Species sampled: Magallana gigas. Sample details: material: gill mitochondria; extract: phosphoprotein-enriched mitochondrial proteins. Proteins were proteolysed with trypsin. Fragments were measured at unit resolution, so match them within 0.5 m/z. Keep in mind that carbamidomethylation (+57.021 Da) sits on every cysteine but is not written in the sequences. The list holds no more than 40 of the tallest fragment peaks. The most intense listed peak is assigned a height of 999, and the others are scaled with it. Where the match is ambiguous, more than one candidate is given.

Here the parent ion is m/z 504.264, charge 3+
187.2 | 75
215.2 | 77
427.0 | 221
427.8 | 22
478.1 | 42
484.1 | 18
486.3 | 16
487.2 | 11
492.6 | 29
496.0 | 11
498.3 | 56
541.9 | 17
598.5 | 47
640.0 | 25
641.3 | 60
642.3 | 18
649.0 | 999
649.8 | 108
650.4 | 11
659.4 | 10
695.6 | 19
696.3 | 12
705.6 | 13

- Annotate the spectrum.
  - y6++, 427.0
- y9++, 598.5
- y10++, 649.0
- b2, 215.2
- b6, 659.4
- y10-H2O++, 640.0
- b6-H2O, 641.3
- a2, 187.2
- parent-H2O+++, 498.3
- b6-H2O 13C, 642.3

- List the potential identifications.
  TLTLDDLKDWYK - high, 99%

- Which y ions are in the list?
  y6, y9 and y10.

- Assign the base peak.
  Peak m/z 649.0 -> y10++: the last 10 residues (TLDDLKDWYK), charge 2+.

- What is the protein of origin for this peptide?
  Nardilysin (A0A8W8J0G1), residues 919 to 930.